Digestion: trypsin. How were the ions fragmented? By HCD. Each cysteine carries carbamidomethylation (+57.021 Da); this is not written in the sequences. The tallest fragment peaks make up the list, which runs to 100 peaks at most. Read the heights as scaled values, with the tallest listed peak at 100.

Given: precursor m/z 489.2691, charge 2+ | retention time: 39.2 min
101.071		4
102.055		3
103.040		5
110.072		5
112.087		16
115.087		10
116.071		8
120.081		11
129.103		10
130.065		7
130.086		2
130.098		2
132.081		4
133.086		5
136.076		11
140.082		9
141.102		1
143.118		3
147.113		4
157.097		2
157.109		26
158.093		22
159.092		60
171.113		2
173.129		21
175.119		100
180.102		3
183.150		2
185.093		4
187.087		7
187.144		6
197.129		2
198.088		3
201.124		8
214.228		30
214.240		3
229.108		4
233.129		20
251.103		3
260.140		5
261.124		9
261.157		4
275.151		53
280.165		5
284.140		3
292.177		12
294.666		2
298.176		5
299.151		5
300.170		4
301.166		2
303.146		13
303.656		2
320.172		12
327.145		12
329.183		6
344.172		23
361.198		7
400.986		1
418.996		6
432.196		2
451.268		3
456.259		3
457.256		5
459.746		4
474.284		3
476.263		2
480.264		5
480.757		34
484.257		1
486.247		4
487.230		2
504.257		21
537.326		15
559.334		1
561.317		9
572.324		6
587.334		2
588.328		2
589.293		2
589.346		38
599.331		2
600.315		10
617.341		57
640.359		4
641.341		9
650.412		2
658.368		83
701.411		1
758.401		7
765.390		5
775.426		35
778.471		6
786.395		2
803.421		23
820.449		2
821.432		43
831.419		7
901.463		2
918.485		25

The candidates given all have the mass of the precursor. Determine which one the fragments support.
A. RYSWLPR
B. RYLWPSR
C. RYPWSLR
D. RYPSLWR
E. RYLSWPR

D, sequence RYPSLWR. Per candidate, the matched b and y ions number 5 for A, 5 for B, 6 for C, 10 for D and 5 for E.

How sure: near certain, 99%
Explained peaks:
imm. R-NH3 112.09
imm. Y 136.08
PS-CO internal 157.10
y1-H2O 157.11
y1-NH3 158.09
imm. W 159.09
SL-CO internal 173.13
y1 175.12
PS internal 185.09
SL internal 201.12
YP-CO internal 233.13
YP internal 261.12
PSL-H2O internal 280.17
a2 292.18
PSL internal 298.18
b5-H2O²⁺ 300.17
b2-NH3 303.15
b2 320.17
y2-NH3 344.17
y2 361.20
y3-NH3 457.26
y3 474.28
a4 476.26
prec-H2O²⁺ 480.26
prec-NH3²⁺ 480.76
PSLW internal 484.26
b4-H2O 486.25
b4-NH3 487.23
b4 504.26
y4 561.32
a5 589.35
b5-H2O 599.33
b5-NH3 600.32
b5 617.34
y5-H2O 640.36
y5-NH3 641.34
y5 658.37
a6 775.43
b6-NH3 786.40
b6 803.42
y6 821.43